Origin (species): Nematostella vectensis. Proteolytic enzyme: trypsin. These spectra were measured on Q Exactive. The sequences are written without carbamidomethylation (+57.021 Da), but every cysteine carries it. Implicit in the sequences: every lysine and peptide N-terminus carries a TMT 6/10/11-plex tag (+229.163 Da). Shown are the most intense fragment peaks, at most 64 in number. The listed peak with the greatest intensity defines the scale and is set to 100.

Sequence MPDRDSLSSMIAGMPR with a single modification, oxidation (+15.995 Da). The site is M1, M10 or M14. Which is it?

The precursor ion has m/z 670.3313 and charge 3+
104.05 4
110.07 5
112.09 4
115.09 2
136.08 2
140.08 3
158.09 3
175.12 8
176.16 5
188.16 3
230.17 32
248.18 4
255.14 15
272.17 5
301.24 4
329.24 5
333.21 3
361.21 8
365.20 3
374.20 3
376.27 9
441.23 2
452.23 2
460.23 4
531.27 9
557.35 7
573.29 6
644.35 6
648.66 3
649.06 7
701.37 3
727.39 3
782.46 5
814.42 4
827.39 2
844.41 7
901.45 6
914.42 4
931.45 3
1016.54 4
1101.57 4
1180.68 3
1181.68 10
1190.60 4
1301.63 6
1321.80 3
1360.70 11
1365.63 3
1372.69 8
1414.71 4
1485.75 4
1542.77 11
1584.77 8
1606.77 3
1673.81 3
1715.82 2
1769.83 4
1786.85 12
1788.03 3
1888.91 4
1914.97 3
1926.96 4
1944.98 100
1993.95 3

The signal assigned to y4 at 460.23, y6 at 644.35 and b13 at 1606.77 is compatible with M10 and not with M14. M10 accounts for b1 at 361.21, b4++ at 365.20 and b3 at 573.29, which M1 cannot do. M10 bears the modification, and the peptide is MPDRDSLSSM(ox)IAGMPR.

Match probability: 99%
Annotated peaks: 104.05 -> imm. M, 112.09 -> imm. R-NH3, 158.09 -> y1-NH3, 175.12 -> y1, 230.17 -> intact tag, 255.14 -> y2-NH3, 272.17 -> y2, 333.21 -> a1, 361.21 -> b1, 365.20 -> b4++, 460.23 -> y4, 531.27 -> y5, 573.29 -> b3, 644.35 -> y6, 727.39 -> y7-CH4SO, 814.42 -> y8-CH4SO, 827.39 -> b5-NH3, 844.41 -> b5, 901.45 -> y9-CH4SO, 914.42 -> b6-NH3, 931.45 -> b6, 1101.57 -> y11-CH4SO, 1301.63 -> b10-CH4SO, 1365.63 -> b10, 1372.69 -> y13-CH4SO, 1414.71 -> b11-CH4SO, 1485.75 -> b12-CH4SO, 1542.77 -> b13-CH4SO, 1584.77 -> y15-CH4SO, 1606.77 -> b13, 1673.81 -> b14-CH4SO